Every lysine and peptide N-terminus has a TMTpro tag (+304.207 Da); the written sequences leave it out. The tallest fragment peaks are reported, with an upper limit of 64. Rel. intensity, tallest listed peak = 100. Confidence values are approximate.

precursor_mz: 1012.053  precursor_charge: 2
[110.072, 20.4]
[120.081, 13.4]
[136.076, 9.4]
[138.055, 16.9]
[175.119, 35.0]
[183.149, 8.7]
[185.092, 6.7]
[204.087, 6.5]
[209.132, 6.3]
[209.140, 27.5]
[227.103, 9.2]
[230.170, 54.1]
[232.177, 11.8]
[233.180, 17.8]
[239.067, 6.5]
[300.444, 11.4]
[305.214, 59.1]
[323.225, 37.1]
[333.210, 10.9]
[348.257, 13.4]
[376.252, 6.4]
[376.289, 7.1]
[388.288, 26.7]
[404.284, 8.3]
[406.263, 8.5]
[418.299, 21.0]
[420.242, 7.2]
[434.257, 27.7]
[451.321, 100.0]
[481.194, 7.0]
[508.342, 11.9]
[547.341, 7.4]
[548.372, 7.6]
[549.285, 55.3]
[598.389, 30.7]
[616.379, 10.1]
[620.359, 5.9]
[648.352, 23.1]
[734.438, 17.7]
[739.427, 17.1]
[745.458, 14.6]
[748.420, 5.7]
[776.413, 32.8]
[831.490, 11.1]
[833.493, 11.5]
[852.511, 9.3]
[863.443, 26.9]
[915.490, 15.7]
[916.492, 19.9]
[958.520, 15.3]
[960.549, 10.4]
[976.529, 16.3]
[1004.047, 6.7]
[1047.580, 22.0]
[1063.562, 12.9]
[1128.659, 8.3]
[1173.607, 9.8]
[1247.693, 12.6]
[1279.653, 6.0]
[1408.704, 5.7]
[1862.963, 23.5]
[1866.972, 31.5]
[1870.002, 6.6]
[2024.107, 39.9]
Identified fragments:
451.321 y1
305.214 intact tag
549.285 b2
776.413 b4
598.389 y2
434.257 b1
863.443 b5
648.352 b3
1047.580 y6
976.529 b6
958.520 b6-H2O
745.458 y3
120.081 F immonium
1063.562 b7
1247.693 y8
960.549 y5
1173.607 b8-H2O
406.263 a1
620.359 a3
1408.704 b10-NH3
748.420 a4
Rank 1: EDVQSLSQSFFK (99%)
Chemical formula: C79[13C]14H145N17[15N]4O28
Explained intensity: 44%
Bonds covered: 10 of 11
Taxon: Homo sapiens
Order not fixed by the main ion series: Q8-S9

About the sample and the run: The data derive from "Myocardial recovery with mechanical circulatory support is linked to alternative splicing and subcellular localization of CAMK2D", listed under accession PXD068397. Sample source (organism): Homo sapiens. Enzyme used for proteolysis: trypsin. Acquisition instrument: Q Exactive HF-X. Fragment m/z values are singly charged equivalents where a charge could be assigned, and as recorded otherwise.